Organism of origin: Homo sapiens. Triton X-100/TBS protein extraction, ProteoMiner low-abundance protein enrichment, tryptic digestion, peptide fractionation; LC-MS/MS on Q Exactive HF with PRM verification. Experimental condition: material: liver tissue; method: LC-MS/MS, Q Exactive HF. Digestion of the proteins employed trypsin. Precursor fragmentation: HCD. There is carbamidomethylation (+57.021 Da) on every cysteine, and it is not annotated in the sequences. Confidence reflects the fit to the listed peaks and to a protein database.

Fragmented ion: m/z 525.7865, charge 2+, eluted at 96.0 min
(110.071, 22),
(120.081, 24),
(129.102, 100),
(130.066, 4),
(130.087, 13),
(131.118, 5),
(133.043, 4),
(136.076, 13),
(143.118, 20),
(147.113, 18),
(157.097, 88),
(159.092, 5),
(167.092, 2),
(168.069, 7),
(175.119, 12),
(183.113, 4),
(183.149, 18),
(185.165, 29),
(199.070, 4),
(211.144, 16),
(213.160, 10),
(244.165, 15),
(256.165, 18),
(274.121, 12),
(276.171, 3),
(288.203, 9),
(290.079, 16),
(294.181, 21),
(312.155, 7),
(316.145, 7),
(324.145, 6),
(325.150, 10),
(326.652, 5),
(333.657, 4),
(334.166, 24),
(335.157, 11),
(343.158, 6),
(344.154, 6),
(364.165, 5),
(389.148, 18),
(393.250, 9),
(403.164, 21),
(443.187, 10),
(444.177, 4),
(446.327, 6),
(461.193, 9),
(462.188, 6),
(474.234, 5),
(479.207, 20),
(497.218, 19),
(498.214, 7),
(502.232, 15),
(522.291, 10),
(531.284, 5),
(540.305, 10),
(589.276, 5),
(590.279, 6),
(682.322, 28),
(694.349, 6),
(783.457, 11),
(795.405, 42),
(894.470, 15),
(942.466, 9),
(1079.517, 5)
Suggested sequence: [Carbamyl]-LVLCEVFK - confident
Formula: C48H79N11O13S | Calculated mass: 1049.5580 Da | Mass error: +0.5 ppm | Share of listed intensity explained: 57% | Protein match: Glutamine synthetase (GLUL, P15104) | Species: Homo sapiens | Precursor neutral mass: 1049.558 Da | Order taken from the database: none
Peak labels:
147.113	y1
294.181	y2
393.250	y3
522.291	y4
682.322	y5
795.405	y6
894.470	y7
157.097	b1
256.165	b2
130.087	y1-NH3
276.171	y2-H2O
129.102	a1
185.165	internal VL-CO
213.160	internal VL
274.121	internal LC
290.079	internal CE
389.148	internal CEV
403.164	internal LCE
502.232	internal VLCE
120.081	Imm-F
133.043	Imm-C(cam)